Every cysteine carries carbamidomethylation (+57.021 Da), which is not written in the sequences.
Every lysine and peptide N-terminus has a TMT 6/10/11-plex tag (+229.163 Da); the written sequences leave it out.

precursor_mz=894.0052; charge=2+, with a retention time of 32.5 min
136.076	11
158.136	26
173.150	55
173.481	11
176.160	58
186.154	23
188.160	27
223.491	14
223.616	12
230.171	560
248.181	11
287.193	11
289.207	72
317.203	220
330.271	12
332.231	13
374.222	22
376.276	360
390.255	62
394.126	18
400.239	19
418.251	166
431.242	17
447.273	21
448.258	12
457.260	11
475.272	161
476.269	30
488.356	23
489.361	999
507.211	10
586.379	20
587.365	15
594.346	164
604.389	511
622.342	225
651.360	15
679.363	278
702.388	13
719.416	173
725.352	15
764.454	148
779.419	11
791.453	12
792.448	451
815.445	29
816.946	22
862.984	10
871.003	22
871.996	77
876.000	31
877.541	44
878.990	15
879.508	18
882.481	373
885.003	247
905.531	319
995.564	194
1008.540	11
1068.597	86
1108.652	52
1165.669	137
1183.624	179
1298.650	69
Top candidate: STGFGLIYDDLK 99%
PTMs: only the fixed ones; Calculated mass: 1785.9918 Da; Error: +2.2 ppm; Explained intensity: 91%; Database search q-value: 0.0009; Protein match: 40S ribosomal protein S24 (CHLRE_10g456200v5, A8I0I1); Protein's organism: Chlamydomonas reinhardtii; Neutral mass: 1785.996 Da
Annotation: imm(Y) (136.076), tag ion (230.171), a(1) (289.207), b(1) (317.203), y(1) (376.276), a(2) (390.255), internal YDD (394.126), b(2)-H2O (400.239), b(2) (418.251), a(3) (447.273), b(3)-H2O (457.260), b(3) (475.272), y(2) (489.361), internal IYDD (507.211), y(3)-H2O (586.379), y(3)-NH3 (587.365), a(4) (594.346), y(3) (604.389), b(4) (622.342), b(5) (679.363), y(4)-NH3 (702.388), y(4) (719.416), a(6) (764.454), b(6) (792.448), a(7) (877.541), y(5) (882.481), parent-H2O++ (885.003), b(7) (905.531), y(6) (995.564), b(8) (1068.597), y(7) (1108.652), y(8) (1165.669), b(9) (1183.624), b(10) (1298.650)

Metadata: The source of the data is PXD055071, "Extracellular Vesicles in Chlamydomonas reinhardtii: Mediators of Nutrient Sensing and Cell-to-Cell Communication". Organism: Chlamydomonas reinhardtii. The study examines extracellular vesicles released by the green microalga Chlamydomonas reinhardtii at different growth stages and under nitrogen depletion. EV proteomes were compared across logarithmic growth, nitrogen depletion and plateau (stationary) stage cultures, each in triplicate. The sample: material: extracellular vesicles from culture medium. Enzymatic digestion was performed using trypsin. Instrument: Orbitrap Fusion; fragmentation: HCD.